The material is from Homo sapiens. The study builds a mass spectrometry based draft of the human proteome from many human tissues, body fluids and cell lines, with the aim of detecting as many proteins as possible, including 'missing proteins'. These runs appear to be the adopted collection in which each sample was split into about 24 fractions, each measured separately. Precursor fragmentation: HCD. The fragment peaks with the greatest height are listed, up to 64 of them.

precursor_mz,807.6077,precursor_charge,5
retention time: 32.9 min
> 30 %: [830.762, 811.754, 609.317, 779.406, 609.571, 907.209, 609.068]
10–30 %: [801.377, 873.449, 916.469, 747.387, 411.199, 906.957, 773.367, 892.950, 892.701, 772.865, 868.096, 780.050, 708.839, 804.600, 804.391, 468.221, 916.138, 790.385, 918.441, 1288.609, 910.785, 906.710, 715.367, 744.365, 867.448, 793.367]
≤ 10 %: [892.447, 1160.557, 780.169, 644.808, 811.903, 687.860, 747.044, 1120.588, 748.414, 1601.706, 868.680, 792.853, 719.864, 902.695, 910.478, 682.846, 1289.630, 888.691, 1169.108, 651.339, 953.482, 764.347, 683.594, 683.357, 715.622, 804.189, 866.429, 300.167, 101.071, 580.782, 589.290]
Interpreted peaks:
748.41 → y7
866.43 → y17(2+)
779.41 → y23(3+)
811.75 → y24(3+) +P
830.76 → y25(3+) +G
873.45 → y26(3+) +Q
916.14 → y27(3+) +Q
411.20 → b4
468.22 → b5 +G
790.39 → b8 +PPQ
918.44 → b9 +Q
1160.56 → b12 +GGQ
1288.61 → b13 +Q
773.37 → b8-NH3
804.19 → precursor-NH3(5+)
101.07 → Imm-Q
804.39 → precursor-NH3(5+) M+1
916.47 → y27(3+) M+1
Assignment: GPQQGPPQQGGQQQQGPPPPQGKPQGPPQQGGHPPPPQGR (confidence 90%)
Formula: C173H265N59O54 | Cleavages seen: 12 of 39 | Organism: Homo sapiens